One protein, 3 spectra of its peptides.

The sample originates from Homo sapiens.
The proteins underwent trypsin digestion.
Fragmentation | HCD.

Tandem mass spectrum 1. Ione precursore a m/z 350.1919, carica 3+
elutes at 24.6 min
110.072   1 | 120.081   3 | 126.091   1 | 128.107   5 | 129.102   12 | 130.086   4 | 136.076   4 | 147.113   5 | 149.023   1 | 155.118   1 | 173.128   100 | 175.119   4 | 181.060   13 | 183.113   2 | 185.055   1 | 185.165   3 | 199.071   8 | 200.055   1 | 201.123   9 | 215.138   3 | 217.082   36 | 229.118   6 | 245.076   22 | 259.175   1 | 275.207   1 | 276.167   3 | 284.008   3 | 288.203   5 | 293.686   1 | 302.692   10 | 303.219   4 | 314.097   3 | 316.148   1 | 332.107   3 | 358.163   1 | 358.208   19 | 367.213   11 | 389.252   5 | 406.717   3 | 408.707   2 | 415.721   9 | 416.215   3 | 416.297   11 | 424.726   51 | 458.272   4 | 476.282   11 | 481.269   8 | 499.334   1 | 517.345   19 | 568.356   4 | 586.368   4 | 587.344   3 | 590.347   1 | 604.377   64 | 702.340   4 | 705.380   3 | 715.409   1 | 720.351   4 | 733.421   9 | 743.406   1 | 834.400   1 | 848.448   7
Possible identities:
1) SLDESTLRK (confidence 99%)
Explained peaks: 147.113 is y1, 416.297 is y3, 517.345 is y4, 259.175 is y4^2, 604.377 is y5, 302.692 is y5^2, 733.421 is y6, 367.213 is y6^2, 848.448 is y7, 424.726 is y7^2, 481.269 is y8^2, 201.123 is b2, 316.148 is b3, 129.102 is y1-H2O, 130.086 is y1-NH3, 499.334 is y4-H2O, 586.368 is y5-H2O, 293.686 is y5-H2O^2, 715.409 is y6-H2O, 358.208 is y6-H2O^2, 415.721 is y7-H2O^2, 416.215 is y7-NH3^2, 183.113 is b2-H2O, 173.128 is a2, 199.071 is internal ES-H2O, 215.138 is internal TL, 217.082 is internal ES, 229.118 is internal LD, 245.076 is internal DE, 314.097 is internal DES-H2O, 332.107 is internal DES, 358.163 is internal LDE, 458.272 is internal STLR

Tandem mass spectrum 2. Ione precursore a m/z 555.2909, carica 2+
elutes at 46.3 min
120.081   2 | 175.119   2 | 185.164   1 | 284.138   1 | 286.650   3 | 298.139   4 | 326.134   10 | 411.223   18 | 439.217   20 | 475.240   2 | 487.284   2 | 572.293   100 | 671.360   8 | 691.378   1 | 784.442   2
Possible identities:
1) [Gln->pyro-Glu]-QDVLVPWNR (confidence 99%)
Explained peaks: 175.119 is y1, 475.240 is y3, 572.293 is y4, 286.650 is y4^2, 671.360 is y5, 784.442 is y6, 326.134 is b3, 439.217 is b4, 298.139 is a3, 411.223 is a4, 284.138 is internal PW

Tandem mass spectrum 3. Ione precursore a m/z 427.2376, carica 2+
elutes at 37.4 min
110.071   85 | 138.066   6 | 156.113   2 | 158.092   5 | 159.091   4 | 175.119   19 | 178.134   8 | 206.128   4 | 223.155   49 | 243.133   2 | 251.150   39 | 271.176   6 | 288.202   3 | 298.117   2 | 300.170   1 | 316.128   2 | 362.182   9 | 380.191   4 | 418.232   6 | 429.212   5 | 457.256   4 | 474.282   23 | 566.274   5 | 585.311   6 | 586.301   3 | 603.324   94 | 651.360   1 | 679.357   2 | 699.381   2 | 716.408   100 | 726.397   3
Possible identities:
1) HLEWLR (confidence 99%)
Explained peaks: 175.119 is y1, 288.202 is y2, 474.282 is y3, 603.324 is y4, 716.408 is y5, 251.150 is b2, 380.191 is b3, 566.274 is b4, 679.357 is b5, 158.092 is y1-NH3, 271.176 is y2-NH3, 457.256 is y3-NH3, 585.311 is y4-H2O, 586.301 is y4-NH3, 699.381 is y5-NH3, 362.182 is b3-H2O, 223.155 is a2, 651.360 is a5, 418.232 is prec-H2O^2, 243.133 is internal LE, 298.117 is internal EW-H2O, 300.170 is internal WL, 316.128 is internal EW, 429.212 is internal LEW, 110.071 is Imm-H, 159.091 is Imm-W

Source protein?
Probable tRNA methyltransferase 9B (TRMT9B, Q9P272).

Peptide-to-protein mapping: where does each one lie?
QDVLVPWNR (154-162), SLDESTLRK (255-263), HLEWLR (320-325).

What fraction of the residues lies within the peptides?
The peptides cover 24 of the 454 residues, i.e. 5%.